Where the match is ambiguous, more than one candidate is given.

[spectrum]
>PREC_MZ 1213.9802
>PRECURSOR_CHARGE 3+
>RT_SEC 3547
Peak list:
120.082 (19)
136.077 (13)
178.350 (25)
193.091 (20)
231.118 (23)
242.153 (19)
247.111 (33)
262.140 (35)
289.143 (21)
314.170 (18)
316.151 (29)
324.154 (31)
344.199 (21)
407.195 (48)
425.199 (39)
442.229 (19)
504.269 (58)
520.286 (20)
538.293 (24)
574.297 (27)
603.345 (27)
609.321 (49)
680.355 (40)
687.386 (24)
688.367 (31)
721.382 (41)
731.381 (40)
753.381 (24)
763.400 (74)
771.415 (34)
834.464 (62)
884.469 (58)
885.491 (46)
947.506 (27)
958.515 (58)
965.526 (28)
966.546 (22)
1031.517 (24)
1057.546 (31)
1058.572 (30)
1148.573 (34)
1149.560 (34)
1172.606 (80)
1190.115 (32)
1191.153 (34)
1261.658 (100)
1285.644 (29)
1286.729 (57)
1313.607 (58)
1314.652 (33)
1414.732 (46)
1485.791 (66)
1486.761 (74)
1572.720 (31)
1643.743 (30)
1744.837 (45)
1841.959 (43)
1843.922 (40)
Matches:
1) VMFPVFLGEQIPPETLAATLAELDVNLQVLEDK, probability 90%
Modifications: none; Formula: C167H267N37O51S; Theoretical neutral mass: 3638.9157 Da; Mass error: +0.8 ppm; Protein: Glutathione S-transferase theta-1 (Gstt1, Q64471); Species: Mus musculus; Precursor neutral mass: 3638.919 Da; Order not fixed by the main ion series: V1-M2, F3-V5, G8-Q10, P12-L16, A17-L20, E22-L23, D24-V25, N26-L27, L30-E31, D32-K33
Marked peaks:
b11: 1261.66
y10: 1172.61
y13: 1485.79
b7: 834.46
y4: 504.27
y8: 958.52
internal PPETLA: 609.32
y12: 1414.73
y17: 1841.96
b6: 721.38
y6: 731.38
internal PPET: 425.20
y2: 262.14
b10: 1148.57
y22^2: 1190.12
internal PPE: 324.15
y5: 603.35
b5: 574.30
b2: 231.12
y9-H2O^2: 520.29
internal LDVN: 442.23
imm. F: 120.08
internal LAE: 314.17

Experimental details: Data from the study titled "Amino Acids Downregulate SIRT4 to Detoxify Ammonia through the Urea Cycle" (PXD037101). The sample material stems from Mus musculus. Experimental condition: material: liver; extract: carbamyl-lysine peptide immunoenrichment. Proteins were subjected to digestion with trypsin. Instrument: Orbitrap Fusion Lumos (fragmentation by HCD).